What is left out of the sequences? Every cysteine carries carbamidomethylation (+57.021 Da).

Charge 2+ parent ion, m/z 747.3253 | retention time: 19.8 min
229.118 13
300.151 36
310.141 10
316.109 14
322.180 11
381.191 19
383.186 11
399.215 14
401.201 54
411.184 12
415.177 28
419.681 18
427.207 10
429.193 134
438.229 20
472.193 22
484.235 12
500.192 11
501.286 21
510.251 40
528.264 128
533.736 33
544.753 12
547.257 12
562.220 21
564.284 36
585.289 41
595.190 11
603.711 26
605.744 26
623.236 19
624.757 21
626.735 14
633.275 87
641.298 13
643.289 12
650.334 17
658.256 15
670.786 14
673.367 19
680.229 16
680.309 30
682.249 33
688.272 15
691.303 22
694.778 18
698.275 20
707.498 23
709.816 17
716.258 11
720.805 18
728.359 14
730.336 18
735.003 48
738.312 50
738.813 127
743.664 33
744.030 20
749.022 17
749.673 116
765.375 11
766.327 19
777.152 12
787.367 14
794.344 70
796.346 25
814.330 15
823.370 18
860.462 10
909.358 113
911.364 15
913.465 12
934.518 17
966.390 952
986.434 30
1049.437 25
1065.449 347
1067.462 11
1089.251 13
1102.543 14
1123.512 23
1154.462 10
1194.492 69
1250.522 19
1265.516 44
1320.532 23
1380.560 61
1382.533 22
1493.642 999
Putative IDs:
* IDAEVGDDDQNFR [99%]
Modified residues: none; Chemical formula: C61H92N18O26; Monoisotopic mass: 1492.6430 Da; Share of listed intensity explained: 74%; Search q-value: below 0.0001; Taxon: Periconia digitata; Observed mass: 1492.636 Da; Stretches of unproven order: Q10-N11, F12-R13
Fragment ions: 1493.642 = precursor | 966.390 = y8 | 1065.449 = y9 | 429.193 = b4 | 528.264 = b5 | 738.813 = precursor-17(2+) | 909.358 = y7 | 633.275 = y11(2+) | 794.344 = y6 | 1194.492 = y10 | 1380.560 = y12 | 401.201 = a4 | 738.312 = precursor-18(2+) | 1265.516 = y11 | 585.289 = b6 | 510.251 = b5-18 | 300.151 = b3 | 564.284 = y4 | 415.177 = int DAEV | 624.757 = y11-17(2+) | 316.109 = int DAE | 229.118 = b2 | 411.184 = b4-18 | 547.257 = y4-17 | 322.180 = y2 | 1154.462 = b11-18

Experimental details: Source organism: Periconia digitata. Recorded for this sample: strain: Y3 (CNCM I-4278); material: mycelium. Digestion enzyme: trypsin. The experiment used timsTOF Pro as its mass spectrometer.